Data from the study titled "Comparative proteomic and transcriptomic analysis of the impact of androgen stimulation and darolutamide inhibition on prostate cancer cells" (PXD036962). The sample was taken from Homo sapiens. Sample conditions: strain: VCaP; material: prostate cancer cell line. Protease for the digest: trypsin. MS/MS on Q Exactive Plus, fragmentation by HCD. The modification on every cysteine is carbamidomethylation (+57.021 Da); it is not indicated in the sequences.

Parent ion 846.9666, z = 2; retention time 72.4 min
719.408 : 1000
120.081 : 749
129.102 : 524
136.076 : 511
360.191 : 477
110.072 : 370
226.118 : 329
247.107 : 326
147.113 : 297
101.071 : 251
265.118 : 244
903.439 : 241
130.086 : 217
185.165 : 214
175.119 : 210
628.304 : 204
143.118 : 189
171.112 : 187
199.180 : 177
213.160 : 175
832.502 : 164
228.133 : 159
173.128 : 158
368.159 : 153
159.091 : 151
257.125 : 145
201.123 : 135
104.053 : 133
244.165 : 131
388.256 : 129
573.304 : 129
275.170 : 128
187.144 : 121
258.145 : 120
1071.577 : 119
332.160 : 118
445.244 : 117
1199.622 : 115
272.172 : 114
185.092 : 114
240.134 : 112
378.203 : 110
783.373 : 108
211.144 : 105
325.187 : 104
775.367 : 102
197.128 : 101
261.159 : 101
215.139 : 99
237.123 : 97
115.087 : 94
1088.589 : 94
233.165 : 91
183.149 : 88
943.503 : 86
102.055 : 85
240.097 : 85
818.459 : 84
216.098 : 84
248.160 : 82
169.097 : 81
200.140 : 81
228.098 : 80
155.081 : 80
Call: YTIVQQQIPSFLQK, firm, 99%
Molecular formula: C79H125N19O22 | Backbone bonds with an ion: 7 of 13 | From protein: Gamma-tubulin complex component 2 (TUBGCP2, Q9BSJ2) | Residues: 432-445 | Taxon: Homo sapiens | Residues the ladder does not order: Y1-T2, V4-I8, S10-F11
Fragment matches:
719.408 : 1000 y6
120.081 : 749 immonium F
129.102 : 524 y1-H2O
136.076 : 511 immonium Y
360.191 : 477 b3-H2O
110.072 : 370 ?
226.118 : 329 ?
247.107 : 326 b2-H2O
147.113 : 297 y1
101.071 : 251 immonium Q
265.118 : 244 b2
903.439 : 241 ?
130.086 : 217 y1-NH3
185.165 : 214 int(IV-CO)
175.119 : 210 ?
628.304 : 204 ?
143.118 : 189 ?
171.112 : 187 ?
199.180 : 177 ?
213.160 : 175 int(IV)
832.502 : 164 ?
228.133 : 159 int(VQ)
173.128 : 158 ?
368.159 : 153 ?
159.091 : 151 ?
257.125 : 145 int(QQ)
201.123 : 135 ?
104.053 : 133 ?
244.165 : 131 ?
388.256 : 129 y3
573.304 : 129 int(PSFLQ)
275.170 : 128 y2
187.144 : 121 int(TI-CO)
258.145 : 120 y2-NH3
1071.577 : 119 b9
332.160 : 118 int(PSF)
445.244 : 117 int(IPSF)
1199.622 : 115 ?
272.172 : 114 ?
185.092 : 114 int(PS)
240.134 : 112 ?
378.203 : 110 b3
783.373 : 108 ?
211.144 : 105 int(IP)
325.187 : 104 ?
775.367 : 102 ?
197.128 : 101 int(TI-H2O)
261.159 : 101 int(FL)
215.139 : 99 int(TI)
237.123 : 97 a2
115.087 : 94 ?
1088.589 : 94 ?
233.165 : 91 int(FL-CO)
183.149 : 88 int(IP-CO)
943.503 : 86 ?
102.055 : 85 ?
240.097 : 85 ?
818.459 : 84 ?
216.098 : 84 ?
248.160 : 82 ?
169.097 : 81 ?
200.140 : 81 int(VQ-CO)
228.098 : 80 ?
155.081 : 80 ?